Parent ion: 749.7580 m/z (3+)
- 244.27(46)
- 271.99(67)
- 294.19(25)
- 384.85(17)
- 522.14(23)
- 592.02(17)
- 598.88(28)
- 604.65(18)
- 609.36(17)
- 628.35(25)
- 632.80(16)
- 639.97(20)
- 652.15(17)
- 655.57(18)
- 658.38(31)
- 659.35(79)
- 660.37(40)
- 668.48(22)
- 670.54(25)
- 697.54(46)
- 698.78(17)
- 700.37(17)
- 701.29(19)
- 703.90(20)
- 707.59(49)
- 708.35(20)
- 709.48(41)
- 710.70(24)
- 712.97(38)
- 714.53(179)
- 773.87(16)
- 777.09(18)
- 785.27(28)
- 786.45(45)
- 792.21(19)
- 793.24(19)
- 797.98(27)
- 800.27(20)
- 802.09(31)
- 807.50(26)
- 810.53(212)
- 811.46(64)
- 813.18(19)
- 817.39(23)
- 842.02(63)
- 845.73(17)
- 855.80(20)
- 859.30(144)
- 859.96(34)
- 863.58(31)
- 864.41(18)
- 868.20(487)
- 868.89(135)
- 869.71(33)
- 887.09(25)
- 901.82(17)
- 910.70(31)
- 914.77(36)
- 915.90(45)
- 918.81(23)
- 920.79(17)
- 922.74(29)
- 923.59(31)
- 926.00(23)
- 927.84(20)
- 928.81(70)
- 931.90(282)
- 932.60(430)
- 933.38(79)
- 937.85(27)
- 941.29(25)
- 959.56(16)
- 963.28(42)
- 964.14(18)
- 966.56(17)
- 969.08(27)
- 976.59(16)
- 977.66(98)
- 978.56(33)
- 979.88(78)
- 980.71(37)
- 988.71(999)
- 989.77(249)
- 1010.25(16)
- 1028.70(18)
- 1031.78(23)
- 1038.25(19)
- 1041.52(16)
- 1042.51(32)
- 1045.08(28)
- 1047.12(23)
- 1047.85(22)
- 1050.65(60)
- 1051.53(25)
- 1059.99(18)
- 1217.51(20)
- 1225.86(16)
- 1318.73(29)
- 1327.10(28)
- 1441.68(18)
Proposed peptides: {"[Carbamidomethyl]-TLLKDTTVTGLGRGQQQVFK": 0.80}
Peak identities:
y2: 294.19
b5: 628.35
b13++: 707.59
y13++: 709.48
y15++: 810.53
y7-NH3: 817.39
y16-H2O++ or y16-NH3++: 859.30
y16++: 868.20
y17++: 931.90
b18++: 977.66
y18++: 988.71
y19++: 1045.08
y12: 1318.73

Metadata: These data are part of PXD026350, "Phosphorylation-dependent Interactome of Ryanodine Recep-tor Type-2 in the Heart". Species of origin: Mus musculus. Digested with trypsin. MS instrument: LTQ Orbitrap Discovery | fragmentation: CID. Low-resolution MS/MS; allow 0.5 m/z on fragment masses.